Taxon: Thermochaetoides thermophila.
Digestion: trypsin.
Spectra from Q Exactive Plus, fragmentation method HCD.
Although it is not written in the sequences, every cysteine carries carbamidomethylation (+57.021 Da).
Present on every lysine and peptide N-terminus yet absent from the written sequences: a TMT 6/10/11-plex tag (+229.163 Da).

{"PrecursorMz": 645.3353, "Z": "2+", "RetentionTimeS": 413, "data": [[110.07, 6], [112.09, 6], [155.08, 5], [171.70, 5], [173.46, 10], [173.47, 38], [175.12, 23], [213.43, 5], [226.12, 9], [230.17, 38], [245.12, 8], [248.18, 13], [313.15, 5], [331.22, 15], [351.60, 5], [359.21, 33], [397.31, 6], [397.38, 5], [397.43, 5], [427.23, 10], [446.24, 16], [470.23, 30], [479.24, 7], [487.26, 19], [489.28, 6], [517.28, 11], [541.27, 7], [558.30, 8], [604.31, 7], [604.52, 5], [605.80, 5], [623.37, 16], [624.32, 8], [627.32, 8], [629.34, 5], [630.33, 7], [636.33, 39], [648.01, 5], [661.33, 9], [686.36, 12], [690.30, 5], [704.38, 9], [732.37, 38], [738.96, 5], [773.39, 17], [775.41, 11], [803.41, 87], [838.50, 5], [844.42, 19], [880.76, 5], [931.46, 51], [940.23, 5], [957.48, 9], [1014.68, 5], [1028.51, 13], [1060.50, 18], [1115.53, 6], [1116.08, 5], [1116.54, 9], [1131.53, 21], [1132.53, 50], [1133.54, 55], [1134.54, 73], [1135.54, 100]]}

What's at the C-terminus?
Arginine [R].

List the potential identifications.
1. ESASGAAPGASR, almost certain

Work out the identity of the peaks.
803.41 [b7]; 931.46 [y11]; 636.33 [p-H2O++]; 732.37 [b6]; 230.17 [tag ion]; 359.21 [b1]; 470.23 [y5-NH3]; 175.12 [y1]; 844.42 [y10]; 487.26 [y5]; 773.39 [y9]; 446.24 [b2]; 331.22 [a1]; 1028.51 [b10]; 686.36 [y8]; 517.28 [b3]; 775.41 [a7]; 957.48 [b9]; 226.12 [int APG]; 661.33 [b5]; 704.38 [a6]; 245.12 [y2-NH3]; 558.30 [y6]; 541.27 [y6-NH3]; 604.31 [b4]; 112.09 [imm R-NH3]; 489.28 [a3]; 155.08 [int PG]; 313.15 [int PGAS]; 629.34 [y7]

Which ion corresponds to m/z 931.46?
mz=931.46; ion=y11; description=the last 11 residues (SASGAAPGASR), charge 1+

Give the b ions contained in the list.
b1, b2, b3, b4, b5, b6, b7, b9 and b10.